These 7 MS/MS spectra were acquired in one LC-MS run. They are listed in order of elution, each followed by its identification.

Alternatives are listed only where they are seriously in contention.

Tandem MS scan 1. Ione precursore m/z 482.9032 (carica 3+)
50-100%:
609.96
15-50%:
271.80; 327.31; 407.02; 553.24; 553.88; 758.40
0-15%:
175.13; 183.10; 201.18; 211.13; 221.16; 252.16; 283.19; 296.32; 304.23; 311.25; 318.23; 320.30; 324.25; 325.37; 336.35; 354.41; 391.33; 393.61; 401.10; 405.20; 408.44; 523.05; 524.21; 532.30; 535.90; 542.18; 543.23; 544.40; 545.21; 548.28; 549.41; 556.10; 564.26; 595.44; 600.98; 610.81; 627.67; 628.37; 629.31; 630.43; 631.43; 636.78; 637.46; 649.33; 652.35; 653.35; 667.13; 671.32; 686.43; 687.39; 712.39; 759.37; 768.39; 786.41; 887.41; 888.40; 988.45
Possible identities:
1. EVLYRDETHER - confident
Precursor error: -1.5 ppm
Matched intensity: 63%
Protein match: Transcription-repair-coupling factor (mfd, Q6MGN1)
Protein's organism: Bdellovibrio bacteriovorus
Fragment assignments: y1 (175.13), a2 (201.18), b2-H2O (211.13), y3²⁺ (221.16), y4²⁺ (271.80), y2 (304.23), b3-H2O (324.25), y5-H2O²⁺ (327.31), y5²⁺ (336.35), y9³⁺ (407.02), y4 (542.18), y4 M+1 (543.23), y8-H2O²⁺ (544.40), y8²⁺ (553.24), y9²⁺ (609.96), b10²⁺ (636.78), y5 (671.32), b6-H2O (758.40), b6-H2O M+1 (759.37), y6 (786.41), b7-H2O (887.41), b7-H2O M+1 (888.40)

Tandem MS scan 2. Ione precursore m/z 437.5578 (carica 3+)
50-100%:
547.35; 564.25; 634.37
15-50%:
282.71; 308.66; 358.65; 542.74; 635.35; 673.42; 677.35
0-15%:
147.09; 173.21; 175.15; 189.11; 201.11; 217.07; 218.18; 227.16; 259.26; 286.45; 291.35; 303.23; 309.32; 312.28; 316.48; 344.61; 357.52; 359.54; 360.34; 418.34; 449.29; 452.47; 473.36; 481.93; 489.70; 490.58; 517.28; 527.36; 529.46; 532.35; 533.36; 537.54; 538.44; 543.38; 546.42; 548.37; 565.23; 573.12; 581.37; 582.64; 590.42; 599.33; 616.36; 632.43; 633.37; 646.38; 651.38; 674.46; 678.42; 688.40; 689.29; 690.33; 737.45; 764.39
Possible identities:
1. YREDISESLAK - confident
Precursor error: +0.1 ppm
Matched intensity: 57%
Fragment assignments: y1 (147.09), y2-NH3 (201.11), y2 (218.18), b4²⁺ (282.71), b2-NH3 (303.23), y6-H2O²⁺ (308.66), y4 (418.34), b3 (449.29), b9-H2O²⁺ (538.44), y5 or b9²⁺ (547.35), b4 (564.25), b4 M+1 (565.23), y6-H2O (616.36), y6 (634.37), y6 M+1 (635.35), b5 (677.35), b5 M+1 (678.42), b6 (764.39)

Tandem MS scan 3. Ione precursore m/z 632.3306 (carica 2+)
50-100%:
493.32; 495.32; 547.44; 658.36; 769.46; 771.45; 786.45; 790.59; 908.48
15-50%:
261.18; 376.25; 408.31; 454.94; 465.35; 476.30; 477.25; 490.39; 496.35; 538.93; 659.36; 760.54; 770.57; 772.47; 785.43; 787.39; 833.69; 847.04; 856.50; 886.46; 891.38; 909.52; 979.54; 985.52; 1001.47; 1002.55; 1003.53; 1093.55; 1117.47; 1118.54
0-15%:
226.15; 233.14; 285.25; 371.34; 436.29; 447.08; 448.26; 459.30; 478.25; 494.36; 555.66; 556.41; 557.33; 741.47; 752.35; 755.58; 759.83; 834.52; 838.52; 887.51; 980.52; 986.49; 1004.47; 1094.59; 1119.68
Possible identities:
1. GLNAHLYSFNK - confident
Precursor error: +4.6 ppm
Matched intensity: 59%
Protein match: Homogentisate 1,2-dioxygenase (B9G79_03425, A0A1Z3N5K5)
Protein's organism: Bdellovibrio bacteriovorus
Fragment assignments: y2 (261.18), b3 (285.25), y3 (408.31), y7²⁺ (454.94), b5-NH3 (476.30), y4-H2O (477.25), y8²⁺ (490.39), b5 (493.32), b5 M+1 (494.36), y4 (495.32), y4 M+1 (496.35), y9²⁺ (547.44), y5 (658.36), y5 M+1 (659.36), a7 (741.47), b7-NH3 (752.35), b7 (769.46), b7 M+1 (770.57), y6 (771.45), y6 M+1 (772.47), b8-H2O (838.52), b8 (856.50), y7 (908.48), y7 M+1 (909.52), y8 (979.54), y8 M+1 (980.52), b9-H2O (985.52), y9 (1093.55), y9 M+1 (1094.59), b10 (1117.47)

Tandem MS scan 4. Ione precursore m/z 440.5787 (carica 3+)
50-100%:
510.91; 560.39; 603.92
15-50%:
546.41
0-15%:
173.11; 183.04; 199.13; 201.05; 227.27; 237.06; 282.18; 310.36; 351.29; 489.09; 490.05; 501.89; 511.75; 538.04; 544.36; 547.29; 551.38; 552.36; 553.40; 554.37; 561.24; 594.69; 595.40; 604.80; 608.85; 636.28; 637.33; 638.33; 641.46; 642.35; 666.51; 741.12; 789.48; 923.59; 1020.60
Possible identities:
1. ISVPEGVESFKK - fairly confident
Precursor error: +0.8 ppm
Matched intensity: 73%
Protein match: PilZ domain-containing protein (B9G79_06625, A0A1Z3N715)
Protein's organism: Bdellovibrio bacteriovorus
Fragment assignments: b4²⁺ (199.13), b2 (201.05), b3-H2O (282.18), y9-H2O²⁺ (501.89), y9²⁺ (510.91), y10²⁺ (560.39), y11²⁺ (603.92), y5 (638.33)

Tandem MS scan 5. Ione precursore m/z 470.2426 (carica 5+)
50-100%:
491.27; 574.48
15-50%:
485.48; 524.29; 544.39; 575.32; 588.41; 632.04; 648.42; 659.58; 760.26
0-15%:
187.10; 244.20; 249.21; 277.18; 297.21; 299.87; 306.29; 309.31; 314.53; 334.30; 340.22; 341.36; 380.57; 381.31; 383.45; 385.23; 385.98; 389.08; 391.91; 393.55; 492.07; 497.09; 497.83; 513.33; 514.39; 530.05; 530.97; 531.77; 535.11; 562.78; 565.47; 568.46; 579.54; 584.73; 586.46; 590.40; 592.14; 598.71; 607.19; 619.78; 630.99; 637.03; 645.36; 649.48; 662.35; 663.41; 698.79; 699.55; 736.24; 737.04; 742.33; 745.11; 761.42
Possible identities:
1. TTHAYADVGNGISEHGLLNHLK - confident
Precursor error: +2.1 ppm
Matched intensity: 32%
Protein match: Glycine dehydrogenase (decarboxylating) (gcvP, Q6MPZ6)
Protein's organism: Bdellovibrio bacteriovorus
Fragment assignments: b3 (340.22), b7²⁺ (380.57), y14³⁺ (497.09), b11²⁺ (544.39), y10²⁺ or b5 (574.48), y11²⁺ (630.99), b6 (645.36), y12²⁺ (659.58), b7-H2O (742.33), y14²⁺ (745.11), b7 (760.26), b7 M+1 (761.42)

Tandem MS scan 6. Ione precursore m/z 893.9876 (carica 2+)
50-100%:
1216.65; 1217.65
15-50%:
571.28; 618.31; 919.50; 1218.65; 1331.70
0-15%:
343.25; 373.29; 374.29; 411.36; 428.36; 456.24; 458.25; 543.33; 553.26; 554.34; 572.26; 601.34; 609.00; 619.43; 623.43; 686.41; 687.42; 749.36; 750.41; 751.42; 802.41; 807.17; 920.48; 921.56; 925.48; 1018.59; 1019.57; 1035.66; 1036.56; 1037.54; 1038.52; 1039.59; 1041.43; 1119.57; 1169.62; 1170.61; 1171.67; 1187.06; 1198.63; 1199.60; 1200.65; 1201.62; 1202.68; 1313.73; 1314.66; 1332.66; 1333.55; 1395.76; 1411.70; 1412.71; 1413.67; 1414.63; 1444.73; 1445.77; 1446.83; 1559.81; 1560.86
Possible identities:
1. KVDIDPTVGLMPFQAR - fairly confident
Precursor error: +8.9 ppm
Matched intensity: 82%
Protein match: Succinate--CoA ligase [ADP-forming] subunit beta (sucC, Q6MGW1)
Protein's organism: Bdellovibrio bacteriovorus
Fragment assignments: b3 (343.25), y3 (374.29), b4 (456.24), a5 (543.33), b5-H2O (553.26), b5 (571.28), b5 M+1 (572.26), y5-NH3 (601.34), y11²⁺ (609.00), y5 (618.31), y5 M+1 (619.43), y6 (749.36), y6 M+1 (750.41), y8 (919.50), y8 M+1 (920.48), b9 (925.48), y9 (1018.59), y9 M+1 (1019.57), b10 (1038.52), b10 M+1 (1039.59), y10 (1119.57), b11 (1169.62), b11 M+1 (1170.61), y11-H2O (1198.63), y11-NH3 (1199.60), y11 (1216.65), y11 M+1 (1217.65), y12-H2O (1313.73), y12-NH3 (1314.66), y12 (1331.70), y12 M+1 (1332.66), b13-H2O (1395.76), b13 (1413.67), b13 M+1 (1414.63), y13 (1444.73), y13 M+1 (1445.77), y14 (1559.81), y14 M+1 (1560.86)

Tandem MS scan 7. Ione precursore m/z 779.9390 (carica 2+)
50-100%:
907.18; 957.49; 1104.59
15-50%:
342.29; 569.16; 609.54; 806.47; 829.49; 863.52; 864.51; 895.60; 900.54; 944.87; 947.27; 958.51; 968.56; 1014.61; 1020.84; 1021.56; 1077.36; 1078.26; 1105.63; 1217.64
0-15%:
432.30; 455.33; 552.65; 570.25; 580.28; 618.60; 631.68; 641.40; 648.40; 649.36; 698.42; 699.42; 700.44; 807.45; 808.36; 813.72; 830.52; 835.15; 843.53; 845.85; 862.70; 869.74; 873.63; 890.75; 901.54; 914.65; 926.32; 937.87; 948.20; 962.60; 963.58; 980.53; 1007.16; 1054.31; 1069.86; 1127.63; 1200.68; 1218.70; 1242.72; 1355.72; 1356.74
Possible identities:
1. DLLLFGAIFHDIGK - confident
Precursor error: +5.1 ppm
Matched intensity: 45%
Fragment assignments: b3 (342.29), y4 (432.30), b4 (455.33), y11²⁺ (609.54), b6-H2O (641.40), y6-H2O (698.42), y6-NH3 (699.42), y7 (829.49), y7 M+1 (830.52), b8 (843.53), y8 (900.54), y8 M+1 (901.54), y9 (957.49), y9 M+1 (958.51), a9 (962.60), y10 (1104.59), y10 M+1 (1105.63), b10 (1127.63), y11-NH3 (1200.68), y11 (1217.64), y11 M+1 (1218.70), b11 (1242.72), b12 (1355.72), b12 M+1 (1356.74)

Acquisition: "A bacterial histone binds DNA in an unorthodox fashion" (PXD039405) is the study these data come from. Experimental condition: organism: Bdellovibrio bacteriovorus; material: cells; extract: sucrose gradient top fraction (soluble cytosolic proteins); method: LTQ Orbitrap Velos, CID, 120 min stepped gradient. The proteins were cleaved with trypsin. The method of fragmentation was CID. Low-resolution MS/MS; allow 0.5 m/z on fragment masses.